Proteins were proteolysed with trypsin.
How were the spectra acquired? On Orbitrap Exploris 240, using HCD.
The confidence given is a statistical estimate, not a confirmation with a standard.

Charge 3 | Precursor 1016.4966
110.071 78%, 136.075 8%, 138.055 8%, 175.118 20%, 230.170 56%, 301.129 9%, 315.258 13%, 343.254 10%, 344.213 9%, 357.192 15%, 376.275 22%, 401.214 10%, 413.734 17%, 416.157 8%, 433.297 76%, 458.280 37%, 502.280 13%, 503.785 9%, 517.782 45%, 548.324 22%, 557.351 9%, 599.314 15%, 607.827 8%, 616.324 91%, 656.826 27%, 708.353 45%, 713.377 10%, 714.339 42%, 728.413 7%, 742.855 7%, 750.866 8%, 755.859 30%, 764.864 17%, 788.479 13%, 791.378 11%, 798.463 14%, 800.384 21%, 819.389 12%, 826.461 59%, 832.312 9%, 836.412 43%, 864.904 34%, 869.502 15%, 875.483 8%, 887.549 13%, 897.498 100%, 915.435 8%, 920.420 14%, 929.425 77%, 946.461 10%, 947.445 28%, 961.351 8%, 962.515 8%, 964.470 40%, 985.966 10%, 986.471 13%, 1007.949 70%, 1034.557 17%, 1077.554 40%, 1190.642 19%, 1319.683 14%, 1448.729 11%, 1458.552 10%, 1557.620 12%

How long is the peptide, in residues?
23 residues in total.

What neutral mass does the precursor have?
The neutral mass is 3046.468 Da, from (m/z − 1.00728) × 3.

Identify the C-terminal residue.
K (lysine).

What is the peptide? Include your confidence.
(tmt)-NASNPLAHYDDTAEEILQQC(cam)DGK(tmt), 99%

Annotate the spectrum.
mz,ion
376.275,y1 +K(tmt)
433.297,y2 +G
548.324,y3 +D
708.353,y4 +C(cam)
836.412,y5 +Q
964.470,y6 +Q
1077.554,y7 +L
1190.642,y8 +I
1319.683,y9 +E
1448.729,y10 +E
344.213,b1 +(tmt)-N
502.280,b3 +AS
616.324,b4 +N
713.377,b5 +P
826.461,b6 +L
897.498,b7 +A
1034.557,b8 +H
517.782,b8++
599.314,b9++ +Y
656.826,b10++ +D
714.339,b11++ +D
764.864,b12++ +T
800.384,b13++ +A
864.904,b14++ +E
929.425,b15++ +E
985.966,b16++ +I
819.389,y5-NH3
946.461,y6-H2O
947.445,y6-NH3
755.859,b12-H2O++
791.378,b13-H2O++
920.420,b15-H2O++
798.463,a6
869.502,a7
301.129,internal HY
416.157,internal HYD
110.071,imm(H)
136.075,imm(Y)
230.170,intact tag
986.471,b16++ 13C

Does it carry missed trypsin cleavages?
No, none.

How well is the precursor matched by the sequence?
The deviation from the calculated m/z of 1016.4975 is -0.9 ppm.

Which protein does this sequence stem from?
Cystathionine beta-synthase (Cbs, Q91WT9), residues 222 to 244.